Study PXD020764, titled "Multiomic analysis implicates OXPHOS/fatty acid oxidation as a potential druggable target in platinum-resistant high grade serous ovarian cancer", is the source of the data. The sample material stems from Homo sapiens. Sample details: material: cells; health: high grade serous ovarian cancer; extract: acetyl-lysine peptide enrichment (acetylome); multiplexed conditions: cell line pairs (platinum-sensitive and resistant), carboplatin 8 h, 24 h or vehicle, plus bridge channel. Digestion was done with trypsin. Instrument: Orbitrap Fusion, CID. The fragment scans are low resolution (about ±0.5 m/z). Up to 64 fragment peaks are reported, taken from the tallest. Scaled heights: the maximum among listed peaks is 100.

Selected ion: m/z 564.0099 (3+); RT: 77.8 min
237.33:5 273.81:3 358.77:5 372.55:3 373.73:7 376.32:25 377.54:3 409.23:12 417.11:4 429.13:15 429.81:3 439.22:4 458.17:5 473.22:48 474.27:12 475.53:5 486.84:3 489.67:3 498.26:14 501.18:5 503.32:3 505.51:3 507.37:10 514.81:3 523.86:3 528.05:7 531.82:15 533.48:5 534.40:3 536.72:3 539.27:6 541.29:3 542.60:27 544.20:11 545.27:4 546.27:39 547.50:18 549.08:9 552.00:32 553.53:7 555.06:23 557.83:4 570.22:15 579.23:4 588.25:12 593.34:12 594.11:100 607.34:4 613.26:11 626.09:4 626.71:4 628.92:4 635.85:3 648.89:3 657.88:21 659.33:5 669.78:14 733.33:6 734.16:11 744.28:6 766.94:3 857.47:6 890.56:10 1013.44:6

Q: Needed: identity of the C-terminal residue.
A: Lysine (K)

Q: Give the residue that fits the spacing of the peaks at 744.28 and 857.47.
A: Between the peaks lies a gap of 113.19, matching leucine or isoleucine (L/I), for which the residue mass is 113.08.

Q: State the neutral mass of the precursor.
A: Neutral mass: 1689.008 Da; formula: (m/z − 1.00728) × 3.

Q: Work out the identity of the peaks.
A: y1 at 376.32; y3 at 659.33; b2 at 473.22; b5 at 744.28; b6 at 857.47; b6 2+ at 429.13; b10 2+ at 657.88; b4-H2O at 613.26; b8-H2O 2+ at 507.37; y2 or a3 at 546.27; b2 isotope at 474.27

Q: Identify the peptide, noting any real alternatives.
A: (tmt)-NETGLLSSIK(ac)K(tmt), probability 99%